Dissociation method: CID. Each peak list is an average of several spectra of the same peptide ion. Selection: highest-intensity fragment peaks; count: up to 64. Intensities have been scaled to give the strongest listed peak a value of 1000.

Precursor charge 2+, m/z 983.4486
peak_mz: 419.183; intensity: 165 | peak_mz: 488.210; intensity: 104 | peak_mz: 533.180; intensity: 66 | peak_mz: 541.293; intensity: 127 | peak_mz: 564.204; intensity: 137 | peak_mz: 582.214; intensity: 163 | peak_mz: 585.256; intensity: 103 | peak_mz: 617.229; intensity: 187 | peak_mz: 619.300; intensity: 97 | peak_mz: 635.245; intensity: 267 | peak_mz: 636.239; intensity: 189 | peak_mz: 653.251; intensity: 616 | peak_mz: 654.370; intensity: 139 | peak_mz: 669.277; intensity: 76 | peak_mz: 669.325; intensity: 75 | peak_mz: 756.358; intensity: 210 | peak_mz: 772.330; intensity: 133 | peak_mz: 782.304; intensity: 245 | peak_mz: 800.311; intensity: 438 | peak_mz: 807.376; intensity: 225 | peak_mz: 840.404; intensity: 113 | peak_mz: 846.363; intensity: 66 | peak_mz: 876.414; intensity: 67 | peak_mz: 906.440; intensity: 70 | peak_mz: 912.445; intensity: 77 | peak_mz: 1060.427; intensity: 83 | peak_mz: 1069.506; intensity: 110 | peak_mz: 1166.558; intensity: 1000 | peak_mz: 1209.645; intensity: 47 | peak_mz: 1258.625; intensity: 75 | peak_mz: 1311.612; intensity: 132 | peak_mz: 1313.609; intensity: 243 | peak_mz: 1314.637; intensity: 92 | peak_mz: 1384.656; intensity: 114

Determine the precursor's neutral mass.
1964.883 Da, the result of (m/z minus 1.00728) times 2.

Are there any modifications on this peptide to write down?
The answer is no.

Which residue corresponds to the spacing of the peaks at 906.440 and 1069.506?
The spacing comes out at 163.066. That corresponds to tyrosine (Y), residue mass 163.063.

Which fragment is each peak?
419.183 (y3+ +DER), 619.300 (y5+ +TV), 807.376 (y7+ +ST), 906.440 (y8+ +V), 1069.506 (y9+ +Y), 1166.558 (y10+ +P), 1313.609 (y11+ +F), 1384.656 (y12+ +A), 582.214 (b5+), 653.251 (b6+ +A), 800.311 (b7+ +F), 1060.427 (b9+ +PY), 564.204 (b5-H2O+), 635.245 (b6-H2O+), 782.304 (b7-H2O+), 772.330 (a7+), 636.239 (b6-H2O+ isotope)

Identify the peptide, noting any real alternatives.
SEFSMAFPYVSTTVDER (high, 99%)

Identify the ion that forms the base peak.
Ion y10+ is the peak at m/z 1166.558: the last 10 residues (PYVSTTVDER), charge 1+.

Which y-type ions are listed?
y3, y5, y7, y8, y9, y10, y11 and y12.

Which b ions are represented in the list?
b5, b6, b7 and b9.

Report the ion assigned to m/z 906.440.
m/z 906.440: y8+, the last 8 residues (VSTTVDER), charge 1+.